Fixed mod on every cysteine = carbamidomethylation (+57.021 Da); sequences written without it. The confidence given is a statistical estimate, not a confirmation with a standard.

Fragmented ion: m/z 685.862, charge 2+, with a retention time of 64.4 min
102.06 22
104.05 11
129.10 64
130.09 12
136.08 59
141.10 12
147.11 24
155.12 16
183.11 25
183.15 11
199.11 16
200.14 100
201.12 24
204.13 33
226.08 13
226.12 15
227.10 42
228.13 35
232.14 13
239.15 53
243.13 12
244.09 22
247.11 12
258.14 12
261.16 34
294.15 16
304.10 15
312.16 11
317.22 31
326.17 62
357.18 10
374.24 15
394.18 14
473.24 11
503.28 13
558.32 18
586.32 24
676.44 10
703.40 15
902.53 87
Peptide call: [Gln->pyro-Glu]-QSIENLSIEINK
Chance of being right: 90%
Lower-ranked matches: none found
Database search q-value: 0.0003 | Measured neutral mass: 1369.709 Da
Marked peaks: y1-H2O = 129.10 | y2 = 261.16 | y1 = 147.11 | immonium E = 102.06 | b3-H2O = 294.15 | y6 = 703.40 | y3 = 374.24 | y4 = 503.28 | y1-NH3 = 130.09 | b3 = 312.16

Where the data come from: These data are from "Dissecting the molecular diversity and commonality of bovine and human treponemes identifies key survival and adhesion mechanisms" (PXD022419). Conditions of this sample: material: cell pellet. Enzymatic digestion was performed using trypsin. The mass spectrometer was Q Exactive.